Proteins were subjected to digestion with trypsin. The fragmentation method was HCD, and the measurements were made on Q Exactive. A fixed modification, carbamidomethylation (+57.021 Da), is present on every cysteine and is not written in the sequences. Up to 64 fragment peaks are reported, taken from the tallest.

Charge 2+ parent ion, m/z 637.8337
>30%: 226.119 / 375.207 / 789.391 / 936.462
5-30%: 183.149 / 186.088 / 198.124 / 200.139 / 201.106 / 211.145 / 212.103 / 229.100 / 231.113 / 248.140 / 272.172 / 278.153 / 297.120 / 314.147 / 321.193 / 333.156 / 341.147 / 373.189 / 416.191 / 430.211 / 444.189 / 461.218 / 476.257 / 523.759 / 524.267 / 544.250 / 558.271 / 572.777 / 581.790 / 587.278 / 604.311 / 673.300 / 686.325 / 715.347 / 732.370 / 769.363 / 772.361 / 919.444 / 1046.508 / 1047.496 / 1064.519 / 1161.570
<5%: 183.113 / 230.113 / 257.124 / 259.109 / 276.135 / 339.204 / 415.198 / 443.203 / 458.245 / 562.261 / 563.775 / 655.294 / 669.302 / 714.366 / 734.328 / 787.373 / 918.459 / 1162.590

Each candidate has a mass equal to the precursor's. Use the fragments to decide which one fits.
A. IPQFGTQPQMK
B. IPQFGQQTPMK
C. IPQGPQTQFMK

B fits best.

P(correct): 99%
Peak identities: a2 at 183.15 | int GQ at 186.09 | int PQ-CO at 198.12 | int PM-CO at 201.11 | b2 at 211.15 | int QT-H2O at 212.10 | int PQ at 226.12 | int PM at 229.10 | int QT at 230.11 | int QF-CO at 248.14 | int QQ at 257.12 | int QF at 276.14 | y2 at 278.15 | int GQQ at 314.15 | b3-H2O at 321.19 | int QFG at 333.16 | b3 at 339.20 | int PQF at 373.19 | y3 at 375.21 | int PQFG at 430.21 | y4-H2O at 458.25 | int QFGQ at 461.22 | y4 at 476.26 | y9-H2O²⁺ at 523.76 | int PQFGQ at 558.27 | y10-NH3²⁺ at 572.78 | y5-NH3 at 587.28 | y5 at 604.31 | int PQFGQQ at 686.33 | y6-H2O at 714.37 | y6-NH3 at 715.35 | y6 at 732.37 | y7-NH3 at 772.36 | y7 at 789.39 | y8-H2O at 918.46 | y8-NH3 at 919.44 | y8 at 936.46 | y9-H2O at 1046.51 | y9-NH3 at 1047.50 | y9 at 1064.52 | y10 at 1161.57